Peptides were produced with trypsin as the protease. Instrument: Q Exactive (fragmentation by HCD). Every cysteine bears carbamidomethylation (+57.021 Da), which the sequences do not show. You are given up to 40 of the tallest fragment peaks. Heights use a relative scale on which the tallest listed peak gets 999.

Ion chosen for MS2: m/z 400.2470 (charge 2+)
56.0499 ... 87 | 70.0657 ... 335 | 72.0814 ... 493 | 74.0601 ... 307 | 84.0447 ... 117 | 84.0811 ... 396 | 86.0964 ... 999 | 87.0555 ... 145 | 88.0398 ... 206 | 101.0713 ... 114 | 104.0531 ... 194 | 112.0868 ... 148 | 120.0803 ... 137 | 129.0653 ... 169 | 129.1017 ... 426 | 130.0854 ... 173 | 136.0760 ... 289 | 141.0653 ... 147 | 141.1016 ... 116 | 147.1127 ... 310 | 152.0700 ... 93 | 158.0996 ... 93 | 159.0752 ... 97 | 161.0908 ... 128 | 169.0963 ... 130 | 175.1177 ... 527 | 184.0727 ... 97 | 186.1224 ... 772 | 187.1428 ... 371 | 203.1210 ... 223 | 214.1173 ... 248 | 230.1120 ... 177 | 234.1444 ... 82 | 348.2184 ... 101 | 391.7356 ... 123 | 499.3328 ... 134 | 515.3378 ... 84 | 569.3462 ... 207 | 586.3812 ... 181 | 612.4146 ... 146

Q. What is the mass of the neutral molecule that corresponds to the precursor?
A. Evaluating 2 × (m/z − 1.00728) gives 798.479 Da.

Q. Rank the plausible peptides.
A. NVAALRR, 0.95

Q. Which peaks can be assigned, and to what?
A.
* 72.08 = Imm-V
* 86.10 = Imm-L/I
* 87.06 = a1
* 112.09 = Imm-R-NH3
* 175.12 = y1
* 186.12 = a2
* 214.12 = b2
* 391.74 = parent-NH3 2+
* 515.34 = y4
* 569.35 = y5-NH3
* 586.38 = y5

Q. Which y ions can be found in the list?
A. y1, y4 and y5.

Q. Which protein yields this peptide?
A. Ubiquitin domain-containing protein DSK2 (DSK2, P48510), residues 350 to 356.